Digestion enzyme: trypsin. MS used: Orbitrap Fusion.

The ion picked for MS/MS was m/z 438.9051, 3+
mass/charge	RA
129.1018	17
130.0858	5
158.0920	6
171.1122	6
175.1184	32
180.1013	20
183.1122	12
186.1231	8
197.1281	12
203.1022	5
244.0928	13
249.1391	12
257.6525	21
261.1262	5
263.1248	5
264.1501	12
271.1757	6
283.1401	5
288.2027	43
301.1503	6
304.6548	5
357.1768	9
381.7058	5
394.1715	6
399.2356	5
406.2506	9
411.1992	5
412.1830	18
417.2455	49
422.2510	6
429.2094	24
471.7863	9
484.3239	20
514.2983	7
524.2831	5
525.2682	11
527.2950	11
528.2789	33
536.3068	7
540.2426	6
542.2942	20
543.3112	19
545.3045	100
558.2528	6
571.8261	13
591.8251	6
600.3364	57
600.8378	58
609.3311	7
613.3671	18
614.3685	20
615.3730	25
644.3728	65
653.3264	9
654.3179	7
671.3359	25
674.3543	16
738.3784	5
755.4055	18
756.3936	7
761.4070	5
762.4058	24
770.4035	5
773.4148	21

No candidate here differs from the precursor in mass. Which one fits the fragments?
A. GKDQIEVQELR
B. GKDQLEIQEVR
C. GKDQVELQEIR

A.

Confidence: 0.99
Fragment ions: 545.30 is y4; 644.37 is y5; 417.25 is y3; 288.20 is y2; 528.28 is y4-NH3; 175.12 is y1; 671.34 is b6; 429.21 is b4; 773.41 is y6; 542.29 is b5; 412.18 is b4-NH3; 755.41 is y6-H2O; 244.09 is DQ internal; 264.15 is y4-H2O^2+; 527.30 is y4-H2O; 525.27 is b5-NH3; 357.18 is DQI internal; 653.33 is b6-H2O; 186.12 is b2; 514.30 is a5; 756.39 is y6-NH3; 301.15 is b3; 158.09 is y1-NH3; 271.18 is y2-NH3; 770.40 is b7; 399.24 is y3-H2O; 411.20 is b4-H2O; 283.14 is b3-H2O; 524.28 is b5-H2O